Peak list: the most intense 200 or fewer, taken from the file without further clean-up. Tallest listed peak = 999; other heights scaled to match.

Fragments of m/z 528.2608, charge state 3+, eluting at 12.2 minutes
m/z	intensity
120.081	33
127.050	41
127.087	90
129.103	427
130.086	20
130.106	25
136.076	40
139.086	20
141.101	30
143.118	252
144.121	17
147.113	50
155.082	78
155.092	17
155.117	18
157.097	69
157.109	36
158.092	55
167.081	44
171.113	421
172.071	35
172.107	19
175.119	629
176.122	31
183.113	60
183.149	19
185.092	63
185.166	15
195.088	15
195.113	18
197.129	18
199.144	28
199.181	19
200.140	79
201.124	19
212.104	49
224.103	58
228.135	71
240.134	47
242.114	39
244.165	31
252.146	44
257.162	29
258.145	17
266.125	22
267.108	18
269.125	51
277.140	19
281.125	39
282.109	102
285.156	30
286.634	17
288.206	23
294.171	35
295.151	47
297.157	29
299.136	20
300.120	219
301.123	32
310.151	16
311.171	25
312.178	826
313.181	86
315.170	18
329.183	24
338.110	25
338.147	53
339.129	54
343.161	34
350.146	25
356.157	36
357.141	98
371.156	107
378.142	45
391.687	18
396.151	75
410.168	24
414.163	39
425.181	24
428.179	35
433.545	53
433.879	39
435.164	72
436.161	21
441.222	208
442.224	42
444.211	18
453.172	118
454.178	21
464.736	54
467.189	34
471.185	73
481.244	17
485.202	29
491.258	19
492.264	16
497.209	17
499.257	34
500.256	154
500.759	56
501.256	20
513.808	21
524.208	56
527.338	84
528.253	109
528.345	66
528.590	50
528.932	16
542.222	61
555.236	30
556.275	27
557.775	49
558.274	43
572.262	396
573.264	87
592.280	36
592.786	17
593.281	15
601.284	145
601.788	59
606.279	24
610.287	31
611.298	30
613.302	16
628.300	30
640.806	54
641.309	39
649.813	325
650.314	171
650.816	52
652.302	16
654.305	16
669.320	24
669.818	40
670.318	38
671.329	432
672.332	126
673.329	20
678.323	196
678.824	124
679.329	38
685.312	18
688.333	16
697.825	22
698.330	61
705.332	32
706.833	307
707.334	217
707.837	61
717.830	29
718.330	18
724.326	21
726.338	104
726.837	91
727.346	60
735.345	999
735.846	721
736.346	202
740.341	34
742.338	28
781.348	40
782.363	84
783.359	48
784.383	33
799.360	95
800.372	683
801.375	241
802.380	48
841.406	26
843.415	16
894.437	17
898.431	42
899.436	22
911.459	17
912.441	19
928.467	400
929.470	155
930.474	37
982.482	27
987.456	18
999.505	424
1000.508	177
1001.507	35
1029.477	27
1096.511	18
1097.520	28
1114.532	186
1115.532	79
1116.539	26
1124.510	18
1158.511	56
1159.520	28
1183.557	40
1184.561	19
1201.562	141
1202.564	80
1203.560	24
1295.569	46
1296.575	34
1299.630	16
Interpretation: LGGGPSDAKEVMEHR
Reliability: 99%
PTMs: none | Formula: C65H107N21O23S | Calculated mass: 1581.7569 Da | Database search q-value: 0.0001 | From protein: RAC-beta serine/threonine-protein kinase (AKT2, P31751) | Protein positions: 393-407 | Organism: Homo sapiens | Measured neutral mass: 1581.761 Da
Labelled peaks:
| m/z | ion |
|---|---|
| 127.087 | int GP-CO |
| 143.118 | a2 |
| 144.121 | a2 13C |
| 155.082 | int GP |
| 157.097 | int PS-CO |
| 157.109 | y1-H2O |
| 158.092 | y1-NH3 |
| 167.081 | int PS-H2O |
| 171.113 | b2 |
| 172.071 | int GGG |
| 175.119 | y1 |
| 176.122 | y1 13C |
| 185.092 | int PS |
| 200.140 | a3 |
| 212.104 | int GGP |
| 224.103 | int GPS-H2O |
| 228.135 | b3 |
| 240.134 | int KE-H2O |
| 242.114 | int GPS |
| 257.162 | a4 |
| 258.145 | int KE |
| 267.108 | int EH |
| 269.125 | int GGGP |
| 282.109 | int PSD-H2O |
| 285.156 | b4 |
| 286.634 | y4^2+ |
| 295.151 | y2-NH3 |
| 299.136 | int GGPS |
| 300.120 | int PSD |
| 301.123 | int PSD 13C |
| 311.171 | int AKE-H2O |
| 312.178 | y2 |
| 313.181 | y2 13C |
| 329.183 | int AKE |
| 357.141 | int GPSD |
| 371.156 | int PSDA |
| 391.687 | y6-H2O^2+ |
| 441.222 | y3 |
| 442.224 | y3 13C |
| 444.211 | int DAKE |
| 464.736 | y7^2+ |
| 500.256 | y8^2+ |
| 500.759 | y8^2+ 13C |
| 501.256 | y8^2+ 13C2 |
| 555.236 | y4-NH3 |
| 557.775 | y9^2+ |
| 558.274 | y9^2+ 13C |
| 572.262 | y4 |
| 573.264 | y4 13C |
| 592.280 | y10-H2O^2+ |
| 592.786 | y10-H2O^2+ 13C |
| 601.284 | y10^2+ |
| 601.788 | y10^2+ 13C |
| 640.806 | y11-H2O^2+ |
| 641.309 | y11-H2O^2+ 13C |
| 649.813 | y11^2+ |
| 650.314 | y11^2+ 13C |
| 650.816 | y11^2+ 13C2 |
| 654.305 | y5-NH3 |
| 669.320 | y12-H2O^2+ |
| 671.329 | y5 |
| 672.332 | y5 13C |
| 673.329 | y5 13C2 |
| 678.323 | y12^2+ |
| 678.824 | y12^2+ 13C |
| 679.329 | y12^2+ 13C2 |
| 697.825 | y13-H2O^2+ |
| 706.833 | y13^2+ |
| 707.334 | y13^2+ 13C |
| 707.837 | y13^2+ 13C2 |
| 726.338 | y14-H2O^2+ |
| 726.837 | y14-H2O^2+ 13C |
| 735.345 | y14^2+ |
| 735.846 | y14^2+ 13C |
| 736.346 | y14^2+ 13C2 |
| 782.363 | y6-H2O |
| 783.359 | y6-H2O 13C |
| 800.372 | y6 |
| 801.375 | y6 13C |
| 802.380 | y6 13C2 |
| 894.437 | b10-H2O |
| 912.441 | b10 |
| 928.467 | y7 |
| 929.470 | y7 13C |
| 930.474 | y7 13C2 |
| 982.482 | y8-NH3 |
| 999.505 | y8 |
| 1000.508 | y8 13C |
| 1001.507 | y8 13C2 |
| 1114.532 | y9 |
| 1115.532 | y9 13C |
| 1116.539 | y9 13C2 |
| 1183.557 | y10-H2O |
| 1184.561 | y10-H2O 13C |
| 1201.562 | y10 |
| 1202.564 | y10 13C |
| 1203.560 | y10 13C2 |

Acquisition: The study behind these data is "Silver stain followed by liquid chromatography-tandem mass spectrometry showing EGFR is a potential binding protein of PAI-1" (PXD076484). The specimen is from Homo sapiens. Experimental condition: strain: Panc-1; material: pancreatic ductal adenocarcinoma cells; treatment: pull-down with bait Flag-PAI-1; extract: anti-Flag immunoprecipitate. Enzyme used for proteolysis: trypsin. Instrument: Q Exactive Plus, HCD.